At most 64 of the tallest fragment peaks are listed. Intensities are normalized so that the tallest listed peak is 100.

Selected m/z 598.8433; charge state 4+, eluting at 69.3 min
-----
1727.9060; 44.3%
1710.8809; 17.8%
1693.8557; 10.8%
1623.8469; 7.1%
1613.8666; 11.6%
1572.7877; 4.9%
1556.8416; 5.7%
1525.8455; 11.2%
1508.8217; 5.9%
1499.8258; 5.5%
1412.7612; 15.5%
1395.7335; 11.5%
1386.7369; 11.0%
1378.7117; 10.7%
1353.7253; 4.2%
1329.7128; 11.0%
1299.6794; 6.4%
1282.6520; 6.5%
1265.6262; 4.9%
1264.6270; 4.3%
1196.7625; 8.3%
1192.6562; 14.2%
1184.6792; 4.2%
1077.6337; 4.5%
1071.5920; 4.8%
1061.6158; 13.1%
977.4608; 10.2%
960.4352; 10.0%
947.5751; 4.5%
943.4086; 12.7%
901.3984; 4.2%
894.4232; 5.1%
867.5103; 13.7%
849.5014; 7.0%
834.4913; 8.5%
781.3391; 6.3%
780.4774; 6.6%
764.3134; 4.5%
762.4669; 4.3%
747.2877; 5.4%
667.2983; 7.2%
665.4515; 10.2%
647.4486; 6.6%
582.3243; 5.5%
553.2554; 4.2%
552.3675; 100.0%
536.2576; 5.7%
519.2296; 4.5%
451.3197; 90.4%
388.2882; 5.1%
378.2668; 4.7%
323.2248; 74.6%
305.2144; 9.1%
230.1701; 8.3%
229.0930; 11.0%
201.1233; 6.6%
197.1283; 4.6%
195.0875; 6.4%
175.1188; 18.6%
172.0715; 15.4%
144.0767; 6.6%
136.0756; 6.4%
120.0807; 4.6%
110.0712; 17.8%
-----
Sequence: (tmtpro)-NGGLGHMNITLLSDLTK(tmtpro) 0.90
Modified residues: a TMTpro tag on the N-terminus and a TMTpro tag on K17
Elemental formula: C92[13C]14H180N24[15N]4O31S
Theoretical neutral mass: 2391.3441 Da
Precursor error: -0.0 ppm
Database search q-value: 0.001
Observed mass: 2391.344 Da
Peaks accounted for:
-----
1727.9060; 44.3% <b14>
1710.8809; 17.8% <b14-NH3>
1693.8557; 10.8% <?>
1623.8469; 7.1% <?>
1613.8666; 11.6% <?>
1572.7877; 4.9% <?>
1556.8416; 5.7% <?>
1525.8455; 11.2% <b12>
1508.8217; 5.9% <b12-NH3>
1499.8258; 5.5% <?>
1412.7612; 15.5% <b11>
1395.7335; 11.5% <b11-NH3>
1386.7369; 11.0% <?>
1378.7117; 10.7% <?>
1353.7253; 4.2% <?>
1329.7128; 11.0% <?>
1299.6794; 6.4% <b10>
1282.6520; 6.5% <b10-NH3>
1265.6262; 4.9% <?>
1264.6270; 4.3% <?>
1196.7625; 8.3% <?>
1192.6562; 14.2% <?>
1184.6792; 4.2% <?>
1077.6337; 4.5% <?>
1071.5920; 4.8% <?>
1061.6158; 13.1% <?>
977.4608; 10.2% <?>
960.4352; 10.0% <?>
947.5751; 4.5% <?>
943.4086; 12.7% <?>
901.3984; 4.2% <?>
894.4232; 5.1% <?>
867.5103; 13.7% <y5>
849.5014; 7.0% <y5-H2O>
834.4913; 8.5% <?>
781.3391; 6.3% <?>
780.4774; 6.6% <y4>
764.3134; 4.5% <?>
762.4669; 4.3% <y4-H2O>
747.2877; 5.4% <?>
667.2983; 7.2% <?>
665.4515; 10.2% <y3>
647.4486; 6.6% <?>
582.3243; 5.5% <?>
553.2554; 4.2% <?>
552.3675; 100.0% <y2>
536.2576; 5.7% <?>
519.2296; 4.5% <?>
451.3197; 90.4% <y1>
388.2882; 5.1% <?>
378.2668; 4.7% <?>
323.2248; 74.6% <?>
305.2144; 9.1% <cleaved tag>
230.1701; 8.3% <?>
229.0930; 11.0% <?>
201.1233; 6.6% <int LS>
197.1283; 4.6% <?>
195.0875; 6.4% <int GH>
175.1188; 18.6% <?>
172.0715; 15.4% <?>
144.0767; 6.6% <?>
136.0756; 6.4% <?>
120.0807; 4.6% <?>
110.0712; 17.8% <Imm-H>
-----

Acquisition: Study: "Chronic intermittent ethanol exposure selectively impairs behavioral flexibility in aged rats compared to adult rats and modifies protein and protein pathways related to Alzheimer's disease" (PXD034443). Sampled organism(s): Rattus norvegicus. Sample conditions: material: hippocampus; time: young adult (8 weeks old at start); tmt mix: ethanol gavage and water gavage rats; fraction: 15. Enzyme used for proteolysis: trypsin. Instrument of acquisition: Q Exactive HF.